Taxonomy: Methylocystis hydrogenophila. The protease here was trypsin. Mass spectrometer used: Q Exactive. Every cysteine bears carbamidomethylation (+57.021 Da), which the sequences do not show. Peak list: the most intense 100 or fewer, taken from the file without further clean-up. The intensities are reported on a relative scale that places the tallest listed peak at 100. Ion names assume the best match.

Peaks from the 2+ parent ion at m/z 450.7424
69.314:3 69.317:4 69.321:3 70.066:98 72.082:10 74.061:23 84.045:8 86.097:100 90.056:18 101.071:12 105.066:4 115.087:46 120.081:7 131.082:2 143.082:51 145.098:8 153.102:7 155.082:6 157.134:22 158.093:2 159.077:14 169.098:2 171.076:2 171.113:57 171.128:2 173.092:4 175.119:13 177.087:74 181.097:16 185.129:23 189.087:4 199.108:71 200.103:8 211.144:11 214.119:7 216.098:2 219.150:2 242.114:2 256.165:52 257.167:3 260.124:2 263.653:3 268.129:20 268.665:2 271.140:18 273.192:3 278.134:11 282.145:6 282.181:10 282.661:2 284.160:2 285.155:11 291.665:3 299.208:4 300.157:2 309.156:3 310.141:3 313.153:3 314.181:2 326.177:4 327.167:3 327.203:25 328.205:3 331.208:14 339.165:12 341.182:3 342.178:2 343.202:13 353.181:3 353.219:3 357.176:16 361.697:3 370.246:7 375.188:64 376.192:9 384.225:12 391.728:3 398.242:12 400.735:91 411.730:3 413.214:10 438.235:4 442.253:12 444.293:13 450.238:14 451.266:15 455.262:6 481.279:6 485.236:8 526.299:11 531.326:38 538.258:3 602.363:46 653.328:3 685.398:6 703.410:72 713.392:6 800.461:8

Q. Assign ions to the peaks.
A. 90.056 y1, 177.087 y2, 278.134 y3, 375.188 y4, 143.082 b2, 256.165 b3, 327.203 b4, 398.242 b5, 526.299 b6, 159.077 y2-18, 260.124 y3-18, 357.176 y4-18, 485.236 y5-18, 115.087 a2, 299.208 a4, 370.246 a5, 157.134 internal AL-28, 171.076 internal TS-18, 185.129 internal AL, 189.087 internal TS, 200.103 internal AQ, 271.140 internal AAQ, 309.156 internal QPT-18, 327.167 internal QPT, 384.225 internal LAAQ, 70.066 imm. P, 74.061 imm. T, 84.045 imm. Q-17, 86.097 imm. L/I, 101.071 imm. Q, 257.167 b3 isotope, 328.205 b4 isotope, 376.192 y4 isotope

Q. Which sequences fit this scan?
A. AALAAQPTSA, 99%
Likely co-fragmented peptide: TPTASIGVR (2+), giving 175.119 y1, 199.108 b2, 300.157 b3, 331.208 y3, 444.293 y4, 531.326 y5, 602.363 y6, 703.410 y7, 800.461 y8